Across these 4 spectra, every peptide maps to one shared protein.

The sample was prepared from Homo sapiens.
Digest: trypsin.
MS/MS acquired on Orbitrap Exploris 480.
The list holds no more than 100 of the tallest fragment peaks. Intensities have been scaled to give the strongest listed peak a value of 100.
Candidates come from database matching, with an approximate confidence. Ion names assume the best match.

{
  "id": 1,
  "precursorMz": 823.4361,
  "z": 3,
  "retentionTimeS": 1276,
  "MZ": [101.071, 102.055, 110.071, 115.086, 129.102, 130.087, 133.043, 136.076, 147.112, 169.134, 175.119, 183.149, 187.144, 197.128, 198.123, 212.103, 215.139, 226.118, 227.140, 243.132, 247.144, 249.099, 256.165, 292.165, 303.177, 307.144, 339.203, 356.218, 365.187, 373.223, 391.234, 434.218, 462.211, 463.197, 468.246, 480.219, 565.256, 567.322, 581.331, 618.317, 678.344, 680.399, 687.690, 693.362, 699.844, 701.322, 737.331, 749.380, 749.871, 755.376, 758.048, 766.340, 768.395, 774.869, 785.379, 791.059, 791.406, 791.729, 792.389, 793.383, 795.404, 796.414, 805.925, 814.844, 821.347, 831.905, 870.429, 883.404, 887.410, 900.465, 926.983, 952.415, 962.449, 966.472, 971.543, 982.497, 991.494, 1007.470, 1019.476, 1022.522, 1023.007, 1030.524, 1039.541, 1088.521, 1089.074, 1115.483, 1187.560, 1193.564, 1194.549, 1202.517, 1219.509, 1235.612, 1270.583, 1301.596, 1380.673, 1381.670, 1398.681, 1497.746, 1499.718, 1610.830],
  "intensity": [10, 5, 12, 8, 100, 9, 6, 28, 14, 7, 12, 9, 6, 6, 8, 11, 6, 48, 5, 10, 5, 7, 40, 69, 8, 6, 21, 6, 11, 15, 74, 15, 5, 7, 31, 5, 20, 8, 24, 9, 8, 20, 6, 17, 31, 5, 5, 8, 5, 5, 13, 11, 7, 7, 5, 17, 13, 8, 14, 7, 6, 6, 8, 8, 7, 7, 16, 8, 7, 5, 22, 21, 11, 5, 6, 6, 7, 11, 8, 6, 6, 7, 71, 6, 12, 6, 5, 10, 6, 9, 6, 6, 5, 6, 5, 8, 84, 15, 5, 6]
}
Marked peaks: {"147.112": "y1", "365.187": "y3", "900.465": "y7", "1398.681": "y12", "699.844": "y12^2", "1497.746": "y13", "749.380": "y13^2", "1610.830": "y14", "805.925": "y14^2", "870.429": "y15^2", "926.983": "y16^2", "1039.541": "y18^2", "693.362": "y18^3", "1089.074": "y19^2", "292.165": "b2", "391.234": "b3", "971.543": "b8", "129.102": "y1-H2O", "130.087": "y1-NH3", "1380.673": "y12-H2O", "1381.670": "y12-NH3", "982.497": "y17-NH3^2", "1030.524": "y18-H2O^2", "373.223": "b3-H2O", "356.218": "b6-H2O^2", "339.203": "int. PQL", "468.246": "int. PQLE", "581.331": "int. PQLEI", "680.399": "int. PQLEIV", "101.071": "Q immonium", "102.055": "E immonium", "110.071": "H immonium", "136.076": "Y immonium"}
Interpretation: YKVPQLEIVPNSAEERLHSMK
Match confidence: 99%
Other contenders: none close

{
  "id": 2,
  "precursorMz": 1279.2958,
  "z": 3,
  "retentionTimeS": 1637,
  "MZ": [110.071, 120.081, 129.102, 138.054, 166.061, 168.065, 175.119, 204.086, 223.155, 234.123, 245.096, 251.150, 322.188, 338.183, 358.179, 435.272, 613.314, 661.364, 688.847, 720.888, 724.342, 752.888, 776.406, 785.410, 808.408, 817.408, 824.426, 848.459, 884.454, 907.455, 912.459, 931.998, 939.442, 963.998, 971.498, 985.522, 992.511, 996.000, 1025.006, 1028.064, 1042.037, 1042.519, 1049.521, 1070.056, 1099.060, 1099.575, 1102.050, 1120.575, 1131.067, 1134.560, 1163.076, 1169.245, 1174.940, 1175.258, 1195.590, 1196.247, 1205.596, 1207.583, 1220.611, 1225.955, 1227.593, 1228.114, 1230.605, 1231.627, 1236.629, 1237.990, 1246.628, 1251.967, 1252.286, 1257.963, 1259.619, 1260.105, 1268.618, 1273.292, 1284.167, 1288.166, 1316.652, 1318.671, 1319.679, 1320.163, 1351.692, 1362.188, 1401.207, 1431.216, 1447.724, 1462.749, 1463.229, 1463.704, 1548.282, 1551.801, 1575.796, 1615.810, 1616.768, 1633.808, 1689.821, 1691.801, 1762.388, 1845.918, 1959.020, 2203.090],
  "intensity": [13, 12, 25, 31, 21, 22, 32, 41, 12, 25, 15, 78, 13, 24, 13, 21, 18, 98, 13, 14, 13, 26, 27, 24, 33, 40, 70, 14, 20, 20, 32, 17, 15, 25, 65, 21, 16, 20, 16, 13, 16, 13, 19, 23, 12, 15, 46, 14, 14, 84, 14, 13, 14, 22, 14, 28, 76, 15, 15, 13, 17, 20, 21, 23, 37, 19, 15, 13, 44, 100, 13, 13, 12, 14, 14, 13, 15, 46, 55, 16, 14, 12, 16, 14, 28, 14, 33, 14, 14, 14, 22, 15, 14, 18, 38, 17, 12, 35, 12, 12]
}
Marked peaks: {"175.119": "y1", "322.188": "y2", "435.272": "y3", "661.364": "y5", "824.426": "y6", "971.498": "y7", "1134.560": "y8", "1205.596": "y9", "1318.671": "y10", "1447.724": "y11", "1575.796": "y12", "1689.821": "y13", "1845.918": "y15", "1959.020": "y16", "2203.090": "y18", "1102.050": "y18^2", "1230.605": "y20^2", "251.150": "b2", "338.183": "b3", "613.314": "b5", "912.459": "b8", "1049.521": "b9", "1120.575": "b10", "688.847": "b12^2", "752.888": "b13^2", "1633.808": "b14", "817.408": "b14^2", "939.442": "b16^2", "996.000": "b17^2", "1131.067": "b20^2", "1259.619": "b22^2", "1351.692": "b24^2", "1070.056": "y18-CH4SO^2", "724.342": "b6-H2O", "848.459": "b8-CH4SO", "985.522": "b9-CH4SO", "1615.810": "b14-H2O", "1616.768": "b14-NH3", "808.408": "b14-H2O^2", "223.155": "a2", "1257.963": "precursor-CH4SO^3", "1273.292": "precursor-H2O^3", "245.096": "int. PM[+15.9949]", "358.179": "int. PM[+15.9949]I", "110.071": "H immonium", "120.081": "F immonium", "1319.679": "y10 13C"}
Interpretation: LHSM[+15.9949]KEGIHAQQKEPM[+15.9949]IGVNQELAYFYPELFR
Match confidence: 90%
Other contenders: none close

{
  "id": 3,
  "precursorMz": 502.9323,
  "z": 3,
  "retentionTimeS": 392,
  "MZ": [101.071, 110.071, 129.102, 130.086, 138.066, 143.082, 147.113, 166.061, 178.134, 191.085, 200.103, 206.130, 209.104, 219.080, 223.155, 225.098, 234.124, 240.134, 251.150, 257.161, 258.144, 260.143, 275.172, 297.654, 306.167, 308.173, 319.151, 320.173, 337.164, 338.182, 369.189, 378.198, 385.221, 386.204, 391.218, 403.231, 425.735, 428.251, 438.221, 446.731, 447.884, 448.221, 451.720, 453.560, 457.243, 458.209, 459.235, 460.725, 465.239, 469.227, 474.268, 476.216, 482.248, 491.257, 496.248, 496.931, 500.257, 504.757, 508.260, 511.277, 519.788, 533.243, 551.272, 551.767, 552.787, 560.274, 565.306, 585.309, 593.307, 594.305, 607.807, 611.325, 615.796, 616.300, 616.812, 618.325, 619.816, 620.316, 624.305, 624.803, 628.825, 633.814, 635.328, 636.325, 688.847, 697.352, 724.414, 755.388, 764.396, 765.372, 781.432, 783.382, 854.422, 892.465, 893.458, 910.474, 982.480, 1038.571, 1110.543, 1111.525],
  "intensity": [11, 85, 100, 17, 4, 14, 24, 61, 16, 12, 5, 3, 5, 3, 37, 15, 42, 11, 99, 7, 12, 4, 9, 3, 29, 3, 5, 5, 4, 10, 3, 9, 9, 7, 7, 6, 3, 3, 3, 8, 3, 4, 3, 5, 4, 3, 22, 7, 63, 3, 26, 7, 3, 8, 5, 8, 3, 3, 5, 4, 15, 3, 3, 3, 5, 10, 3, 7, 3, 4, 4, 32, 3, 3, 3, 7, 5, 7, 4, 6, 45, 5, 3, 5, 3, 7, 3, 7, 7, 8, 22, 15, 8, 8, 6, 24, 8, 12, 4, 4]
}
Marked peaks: {"147.113": "y1", "275.172": "y2", "403.231": "y3", "474.268": "y4", "611.325": "y5", "306.167": "y5^2", "724.414": "y6", "781.432": "y7", "391.218": "y7^2", "910.474": "y8", "1038.571": "y9", "519.788": "y9^2", "585.309": "y10^2", "628.825": "y11^2", "697.352": "y12^2", "465.239": "y12^3", "251.150": "b2", "338.182": "b3", "469.227": "b4", "783.382": "b7", "552.787": "b10^2", "616.812": "b11^2", "129.102": "y1-H2O", "130.086": "y1-NH3", "257.161": "y2-H2O", "258.144": "y2-NH3", "385.221": "y3-H2O", "386.204": "y3-NH3", "457.243": "y4-NH3", "594.305": "y5-NH3", "297.654": "y5-NH3^2", "892.465": "y8-H2O", "446.731": "y8-H2O^2", "511.277": "y9-NH3^2", "619.816": "y11-H2O^2", "620.316": "y11-NH3^2", "688.847": "y12-NH3^2", "320.173": "b3-H2O", "765.372": "b7-H2O", "508.260": "b9-H2O^2", "607.807": "b11-H2O^2", "223.155": "a2", "755.388": "a7", "496.931": "precursor-H2O^3", "191.085": "int. SM-CO", "200.103": "int. AQ", "209.104": "int. HA", "219.080": "int. SM", "225.098": "int. HS", "260.143": "int. MK", "308.173": "int. GIH", "337.164": "int. HAQ", "428.251": "int. KEGI", "476.216": "int. SMKE", "101.071": "Q immonium", "110.071": "H immonium"}
Interpretation: LHSMKEGIHAQQK
Match confidence: 99%
Other contenders: none close

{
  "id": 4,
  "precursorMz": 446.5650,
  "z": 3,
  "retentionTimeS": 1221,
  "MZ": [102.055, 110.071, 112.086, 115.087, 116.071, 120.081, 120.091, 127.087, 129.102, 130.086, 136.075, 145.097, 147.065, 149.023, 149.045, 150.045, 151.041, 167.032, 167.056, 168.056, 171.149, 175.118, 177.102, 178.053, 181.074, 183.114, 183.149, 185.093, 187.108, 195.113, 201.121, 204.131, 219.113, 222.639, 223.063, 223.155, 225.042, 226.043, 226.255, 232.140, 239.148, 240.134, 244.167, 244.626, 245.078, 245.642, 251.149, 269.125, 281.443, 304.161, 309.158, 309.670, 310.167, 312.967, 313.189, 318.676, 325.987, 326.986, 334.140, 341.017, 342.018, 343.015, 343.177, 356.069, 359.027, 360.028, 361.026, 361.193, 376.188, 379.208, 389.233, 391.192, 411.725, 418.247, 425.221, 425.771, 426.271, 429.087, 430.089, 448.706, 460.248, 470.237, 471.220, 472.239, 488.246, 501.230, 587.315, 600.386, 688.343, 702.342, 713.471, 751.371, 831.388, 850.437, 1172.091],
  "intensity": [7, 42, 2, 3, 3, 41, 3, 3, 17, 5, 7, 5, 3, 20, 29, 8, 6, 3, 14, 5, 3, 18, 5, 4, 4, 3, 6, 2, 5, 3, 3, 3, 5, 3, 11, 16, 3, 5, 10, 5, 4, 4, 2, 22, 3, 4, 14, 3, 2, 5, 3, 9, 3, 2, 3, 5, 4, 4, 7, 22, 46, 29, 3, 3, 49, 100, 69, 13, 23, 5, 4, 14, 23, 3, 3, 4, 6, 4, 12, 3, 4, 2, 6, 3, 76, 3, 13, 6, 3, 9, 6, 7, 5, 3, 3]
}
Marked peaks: {"175.118": "y1", "304.161": "y2", "391.192": "y3", "488.246": "y4", "244.626": "y4^2", "587.315": "y5", "702.342": "y6", "831.388": "y7", "251.149": "b2", "379.208": "b3", "318.676": "b5^2", "751.371": "b6", "376.188": "b6^2", "850.437": "b7", "470.237": "y4-H2O", "471.220": "y4-NH3", "361.193": "b3-H2O", "245.642": "b4-NH3^2", "309.670": "b5-H2O^2", "310.167": "b5-NH3^2", "223.155": "a2", "472.239": "int. KEDV", "501.230": "int. QKED", "102.055": "E immonium", "110.071": "H immonium", "112.086": "R-NH3 immonium"}
Interpretation: HIQKEDVPSER
Match confidence: 99%
Other contenders: none close

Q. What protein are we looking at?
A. Alpha-S1-casein (CSN1S1, P02662, Bos taurus).

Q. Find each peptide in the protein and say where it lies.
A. HIQKEDVPSER (95-105), YKVPQLEIVPNSAEERLHSMK (119-139), LHSMKEGIHAQQK (135-147), LHSMKEGIHAQQKEPMIGVNQELAYFYPELFR (135-166).

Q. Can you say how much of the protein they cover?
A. In residues: 59 of 214, or 28%.